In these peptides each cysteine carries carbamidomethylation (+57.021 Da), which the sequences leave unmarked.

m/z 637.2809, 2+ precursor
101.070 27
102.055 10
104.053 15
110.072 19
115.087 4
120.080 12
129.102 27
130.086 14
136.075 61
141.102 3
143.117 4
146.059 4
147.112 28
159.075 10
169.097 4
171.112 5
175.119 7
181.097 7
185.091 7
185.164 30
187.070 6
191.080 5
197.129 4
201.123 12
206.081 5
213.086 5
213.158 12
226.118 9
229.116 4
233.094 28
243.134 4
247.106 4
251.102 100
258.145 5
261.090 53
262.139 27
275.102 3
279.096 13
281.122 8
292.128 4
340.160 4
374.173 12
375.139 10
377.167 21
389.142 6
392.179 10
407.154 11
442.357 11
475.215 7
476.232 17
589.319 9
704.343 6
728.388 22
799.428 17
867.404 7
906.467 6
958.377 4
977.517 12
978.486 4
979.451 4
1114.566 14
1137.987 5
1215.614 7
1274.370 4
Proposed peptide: DYQYDIVN(deam)DK [almost certain]
Modified residues: deamidation on N8
Molecular formula: C56H80N12O22
Monoisotopic mass: 1272.5510 Da
Source protein: Large ribosomal subunit protein bL25 (rplY, A0AA87TEQ7)
Position in protein: 78-87
Observed mass: 1272.547 Da
Identified fragments:
mz,ion
147.11,y1
262.14,y2
377.17,y3
476.23,y4
589.32,y5
704.34,y6
867.40,y7
279.10,b2
407.15,b3
129.10,y1-H2O
130.09,y1-NH3
261.09,b2-H2O
389.14,b3-H2O
251.10,a2
185.16,int(IV-CO)
201.12,int(DI-CO)
213.16,int(IV)
229.12,int(DI)
292.13,int(YQ)
392.18,int(YDI)
101.07,Imm-Q
136.08,Imm-Y

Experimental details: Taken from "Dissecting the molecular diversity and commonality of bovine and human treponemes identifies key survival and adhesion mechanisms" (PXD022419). Conditions of this sample: material: cell pellet. The proteins had been digested by trypsin. Instrument for these spectra: Q Exactive.